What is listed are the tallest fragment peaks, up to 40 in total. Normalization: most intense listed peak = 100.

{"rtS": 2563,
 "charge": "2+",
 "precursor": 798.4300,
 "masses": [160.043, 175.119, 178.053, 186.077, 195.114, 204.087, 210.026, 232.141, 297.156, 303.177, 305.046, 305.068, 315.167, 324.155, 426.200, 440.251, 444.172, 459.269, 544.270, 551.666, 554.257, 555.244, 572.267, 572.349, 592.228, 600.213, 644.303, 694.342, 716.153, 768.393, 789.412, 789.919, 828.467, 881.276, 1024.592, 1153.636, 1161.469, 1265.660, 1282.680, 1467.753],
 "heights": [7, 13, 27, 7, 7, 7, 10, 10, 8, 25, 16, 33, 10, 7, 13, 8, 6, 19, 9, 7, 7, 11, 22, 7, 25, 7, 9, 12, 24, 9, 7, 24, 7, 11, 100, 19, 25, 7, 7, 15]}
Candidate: KGEQEPVQQLGAVGR
ID confidence: 0.99
Modifications: none
Monoisotopic mass: 1594.8427 Da
Backbone bonds with an ion: 10 of 14
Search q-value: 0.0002
From protein: Immunoglobulin superfamily member 1 (Igsf1, Q7TQA1)
Position in protein: 698-712
Observed mass: 1594.845 Da
Peaks accounted for: y1 = 175.119; y2 = 232.141; b3-H2O = 297.156; b3 = 315.167; b4-NH3 = 426.200; int GEQE = 444.172; y5 = 459.269; a5 = 544.270; b5-H2O = 554.257; b5-NH3 = 555.244; b5 = 572.267; y6 = 572.349; b7 = 768.393; p-NH3 2+ = 789.919; y8 = 828.467; y10 = 1024.592; y11 = 1153.636; b12 = 1265.660; y14 = 1467.753

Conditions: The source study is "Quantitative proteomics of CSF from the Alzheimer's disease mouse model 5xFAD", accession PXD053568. The sample was sourced from Mus musculus. The study tests how amyloid pathology in the 5xFAD Alzheimer's disease mouse model changes the cerebrospinal fluid proteome, using an improved CSF collection method. CSF from 7-month-old 5xFAD mice and wild-type littermates (n = 5 each) was analysed by label-free LC-MS/MS with both data-dependent and data-independent acquisition. The digestion used trypsin. Peptides were fragmented with HCD and the spectra were recorded on Q Exactive HF.